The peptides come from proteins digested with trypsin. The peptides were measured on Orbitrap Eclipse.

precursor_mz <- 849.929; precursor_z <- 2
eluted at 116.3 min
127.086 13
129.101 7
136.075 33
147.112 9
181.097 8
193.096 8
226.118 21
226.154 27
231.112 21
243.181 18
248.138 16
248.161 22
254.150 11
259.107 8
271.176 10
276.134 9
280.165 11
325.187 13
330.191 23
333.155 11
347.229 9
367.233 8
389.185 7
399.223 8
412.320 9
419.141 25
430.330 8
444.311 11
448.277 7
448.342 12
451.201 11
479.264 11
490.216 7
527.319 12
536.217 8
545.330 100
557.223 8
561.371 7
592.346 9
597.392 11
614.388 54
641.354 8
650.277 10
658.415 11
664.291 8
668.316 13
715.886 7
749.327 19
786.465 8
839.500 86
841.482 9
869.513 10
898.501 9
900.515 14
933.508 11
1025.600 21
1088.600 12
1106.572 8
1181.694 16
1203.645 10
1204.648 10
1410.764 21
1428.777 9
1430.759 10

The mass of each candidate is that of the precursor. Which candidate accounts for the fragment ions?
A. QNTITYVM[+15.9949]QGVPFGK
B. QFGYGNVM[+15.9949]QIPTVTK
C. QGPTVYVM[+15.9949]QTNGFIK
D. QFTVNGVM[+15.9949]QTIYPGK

Candidate B: QFGYGNVM[+15.9949]QIPTVTK. Ion matches (b and y): 1 for A, 11 for B, 1 for C and 2 for D.

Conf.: 0.99
Peaks accounted for: 129.101 (y1-H2O+); 136.075 (Y immonium); 147.112 (y1+); 248.138 (a2+); 248.161 (y2+); 259.107 (b2-NH3+); 276.134 (b2+); 333.155 (b3+); 347.229 (y3+); 389.185 (int(M[+15.9949]QI)); 399.223 (int(PTVT)); 448.277 (y4+); 527.319 (y5-H2O+); 536.217 (b5-NH3+); 545.330 (y5+); 658.415 (y6+); 749.327 (b7-NH3+); 786.465 (y7+); 869.513 (y8-CH4SO+); 933.508 (y8+); 1203.645 (y11+); 1204.648 (y11+ iso1)
Apparently also in the isolation window: STDDVGVSVPGAPGVLTK/2 at m/z 849.95, with 419.141 (b4+); 614.388 (y6+); 839.500 (y9+); 1025.600 (y11+); 1181.694 (y13+)